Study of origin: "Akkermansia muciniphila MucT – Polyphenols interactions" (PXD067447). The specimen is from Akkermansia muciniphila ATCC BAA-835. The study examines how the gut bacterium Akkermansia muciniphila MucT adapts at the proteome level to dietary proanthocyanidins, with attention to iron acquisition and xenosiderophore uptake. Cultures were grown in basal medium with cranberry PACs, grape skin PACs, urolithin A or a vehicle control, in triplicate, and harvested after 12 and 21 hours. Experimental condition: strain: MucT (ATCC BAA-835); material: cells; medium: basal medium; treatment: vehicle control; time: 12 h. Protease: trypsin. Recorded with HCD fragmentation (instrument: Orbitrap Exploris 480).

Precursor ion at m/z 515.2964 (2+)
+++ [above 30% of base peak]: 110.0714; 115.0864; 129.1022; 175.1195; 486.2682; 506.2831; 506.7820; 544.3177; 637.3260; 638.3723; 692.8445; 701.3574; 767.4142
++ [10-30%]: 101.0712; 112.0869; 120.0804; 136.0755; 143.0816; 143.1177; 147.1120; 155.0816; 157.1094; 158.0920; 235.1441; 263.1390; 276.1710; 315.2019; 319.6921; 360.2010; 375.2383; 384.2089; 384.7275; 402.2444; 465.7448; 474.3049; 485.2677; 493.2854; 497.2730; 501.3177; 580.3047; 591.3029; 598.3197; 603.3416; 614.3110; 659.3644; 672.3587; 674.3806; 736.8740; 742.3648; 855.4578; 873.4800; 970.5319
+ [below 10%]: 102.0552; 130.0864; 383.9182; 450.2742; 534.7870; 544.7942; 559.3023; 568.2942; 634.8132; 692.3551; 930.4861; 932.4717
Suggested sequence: RTLDQLGAR
Match confidence: 0.90
Mods: none; Chemical formula: C42H76N16O14; Share of listed intensity explained: 24%; Bonds covered: 3 of 8; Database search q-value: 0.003; Species: Akkermansia muciniphila; Neutral mass: 1028.578 Da; Order not shown by the fragments: T2-D4, Q5-A8
Assignments:
Q immonium: 101.07
R-NH3 immonium: 112.09
y1-H2O: 157.11
y1-NH3: 158.09
y1: 175.12
b7-NH3++: 384.21
b4: 486.27
prec-H2O++: 506.28
prec-NH3++: 506.78
y5: 544.32
b7-NH3: 767.41
y8: 873.48
Further peaks fit a co-eluting peptide: AAQNAREEAEVTVR (3+, m/z 515.27): b2 143.08, y3 375.24, y4 474.30, y6 674.38, y8 932.47